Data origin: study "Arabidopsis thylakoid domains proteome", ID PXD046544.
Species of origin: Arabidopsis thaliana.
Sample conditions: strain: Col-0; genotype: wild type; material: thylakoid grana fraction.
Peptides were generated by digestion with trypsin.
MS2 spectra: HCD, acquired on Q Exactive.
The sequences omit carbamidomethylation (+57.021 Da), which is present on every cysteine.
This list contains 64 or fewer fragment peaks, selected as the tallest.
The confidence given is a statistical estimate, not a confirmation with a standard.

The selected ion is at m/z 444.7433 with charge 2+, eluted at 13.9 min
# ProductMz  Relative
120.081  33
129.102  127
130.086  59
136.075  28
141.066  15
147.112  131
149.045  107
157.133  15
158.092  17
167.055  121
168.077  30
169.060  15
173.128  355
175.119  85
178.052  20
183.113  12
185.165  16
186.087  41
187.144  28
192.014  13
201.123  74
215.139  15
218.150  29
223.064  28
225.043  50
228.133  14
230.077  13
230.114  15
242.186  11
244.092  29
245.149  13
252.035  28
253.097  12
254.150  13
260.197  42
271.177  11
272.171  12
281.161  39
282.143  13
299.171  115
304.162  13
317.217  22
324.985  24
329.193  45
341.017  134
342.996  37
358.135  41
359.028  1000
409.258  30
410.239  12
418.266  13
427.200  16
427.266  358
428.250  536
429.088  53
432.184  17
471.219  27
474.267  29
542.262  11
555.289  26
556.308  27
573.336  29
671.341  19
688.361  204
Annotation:
* 175.119 = y(1)
* 304.162 = y(2)
* 474.267 = y(4)
* 573.336 = y(5)
* 688.361 = y(6)
* 201.123 = b(2)
* 158.092 = y(1)-NH3
* 556.308 = y(5)-NH3
* 671.341 = y(6)-NH3
* 183.113 = b(2)-H2O
* 173.128 = a(2)
Call: SLDVVAER
Estimated confidence: 0.75
Next best: LSDLVGER (prob. 0.05)
Measured neutral mass: 887.472 Da